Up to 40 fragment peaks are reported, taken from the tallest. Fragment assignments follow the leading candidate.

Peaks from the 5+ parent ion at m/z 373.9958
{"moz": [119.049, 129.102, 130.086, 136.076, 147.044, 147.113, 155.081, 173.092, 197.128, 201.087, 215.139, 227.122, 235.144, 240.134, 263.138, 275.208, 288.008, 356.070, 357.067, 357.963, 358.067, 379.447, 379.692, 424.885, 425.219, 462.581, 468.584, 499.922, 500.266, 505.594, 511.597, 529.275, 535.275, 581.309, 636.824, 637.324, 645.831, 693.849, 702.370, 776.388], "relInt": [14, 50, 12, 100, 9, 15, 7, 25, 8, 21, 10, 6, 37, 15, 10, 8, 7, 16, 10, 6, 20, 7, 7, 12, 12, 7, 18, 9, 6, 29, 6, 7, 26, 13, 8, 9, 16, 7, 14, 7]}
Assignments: 147.113 is y1 +K | 275.208 is y2 +K | 581.309 is y9^2+ | 645.831 is y10^2+ +E | 702.370 is y11^2+ +I | 468.584 is y11^3+ | 511.597 is y12^3+ +E | 535.275 is y13^3+ +A | 263.138 is b2 +YV | 129.102 is y1-18 | 130.086 is y1-17 | 379.692 is y6-18^2+ | 636.824 is y10-18^2+ | 637.324 is y10-17^2+ | 235.144 is a2 | 173.092 is internal-AE-28 | 201.087 is internal-AE | 136.076 is imm. Y
Leading candidate: YVAEIEKEKEENEKK
Estimated confidence: 99%
Next best: none
Elemental formula: C81H132N20O30; Theoretical neutral mass: 1864.9418 Da; Explained intensity: 63%; Bond coverage: 7 of 14; From protein: Proteasome subunit alpha type-7 (PSMA7, O14818); Residues: 228-242; Stretches of unproven order: Y1-V2, K7-E13

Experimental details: Sampled organism(s): Homo sapiens. The enzyme used for digestion was trypsin. Ions fragmented via HCD.